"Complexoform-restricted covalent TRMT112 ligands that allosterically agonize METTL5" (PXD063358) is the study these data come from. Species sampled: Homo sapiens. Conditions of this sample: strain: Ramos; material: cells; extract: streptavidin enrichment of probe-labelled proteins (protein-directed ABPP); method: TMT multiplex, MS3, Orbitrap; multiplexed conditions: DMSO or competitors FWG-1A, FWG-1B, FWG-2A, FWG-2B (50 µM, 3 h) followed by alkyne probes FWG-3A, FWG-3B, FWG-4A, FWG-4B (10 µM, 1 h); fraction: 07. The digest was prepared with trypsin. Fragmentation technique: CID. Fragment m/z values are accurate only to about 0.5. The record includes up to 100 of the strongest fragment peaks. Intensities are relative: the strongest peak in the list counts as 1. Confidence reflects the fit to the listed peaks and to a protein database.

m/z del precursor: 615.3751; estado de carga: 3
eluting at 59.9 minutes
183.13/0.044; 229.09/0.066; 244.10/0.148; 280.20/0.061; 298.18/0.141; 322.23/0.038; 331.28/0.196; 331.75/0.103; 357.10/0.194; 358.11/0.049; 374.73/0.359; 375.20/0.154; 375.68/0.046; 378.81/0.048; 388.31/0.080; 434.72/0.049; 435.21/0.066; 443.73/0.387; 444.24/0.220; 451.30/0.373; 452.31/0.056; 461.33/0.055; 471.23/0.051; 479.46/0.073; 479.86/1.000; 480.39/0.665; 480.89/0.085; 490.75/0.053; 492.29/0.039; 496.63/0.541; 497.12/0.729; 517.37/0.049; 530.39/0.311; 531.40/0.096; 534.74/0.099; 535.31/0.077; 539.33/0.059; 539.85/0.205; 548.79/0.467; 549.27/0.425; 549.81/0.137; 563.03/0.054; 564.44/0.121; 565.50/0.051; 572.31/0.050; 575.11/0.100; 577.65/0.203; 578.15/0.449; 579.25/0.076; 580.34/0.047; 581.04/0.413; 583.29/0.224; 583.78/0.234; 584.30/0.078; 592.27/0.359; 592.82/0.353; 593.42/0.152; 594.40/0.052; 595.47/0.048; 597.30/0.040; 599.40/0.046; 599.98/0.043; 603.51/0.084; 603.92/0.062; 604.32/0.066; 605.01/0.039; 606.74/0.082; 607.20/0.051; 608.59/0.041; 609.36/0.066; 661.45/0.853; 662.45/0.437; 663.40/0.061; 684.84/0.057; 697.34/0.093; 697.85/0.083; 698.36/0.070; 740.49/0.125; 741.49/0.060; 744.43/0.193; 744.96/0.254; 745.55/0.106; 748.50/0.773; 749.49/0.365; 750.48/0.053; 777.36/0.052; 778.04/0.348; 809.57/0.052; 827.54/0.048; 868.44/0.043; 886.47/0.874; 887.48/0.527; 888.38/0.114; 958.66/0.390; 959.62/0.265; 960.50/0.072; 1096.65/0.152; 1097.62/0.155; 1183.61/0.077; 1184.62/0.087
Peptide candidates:
1. (ac)-ADQPK(tmtpro)PISPLK(tmtpro) 99%
PTMs: acetylation on the N-terminus, a TMTpro tag on K5 and a TMTpro tag on K11; Molecular formula: C72[13C]14H144N16[15N]4O23; Monoisotopic mass: 1843.1064 Da; Error: -1.6 ppm; Matched intensity: 54%; Protein: Mitochondrial carnitine/acylcarnitine carrier protein (SLC25A20, O43772)
Fragment ions: b2 = 229.09, y3^2 = 331.28, b3 = 357.10, b3 isotope = 358.11, y4^2 = 374.73, b5^2 = 443.73, y1 = 451.30, y1 isotope = 452.31, y6^2 = 479.86, b6^2 = 492.29, y8^3 = 496.63, b7-H2O^2 = 539.85, b7^2 = 548.79, y2 = 564.44, y2 isotope = 565.50, y10^3 = 577.65, b8-H2O^2 = 583.29, b8^2 = 592.27, y3 = 661.45, y3 isotope = 662.45, b10^2 = 697.34, y8^2 = 744.96, y4 = 748.50, y4 isotope = 749.49, b5-H2O = 868.44, b5 = 886.47, b5 isotope = 887.48, y6 = 958.66, y6 isotope = 959.62, b7 = 1096.65, b8 = 1183.61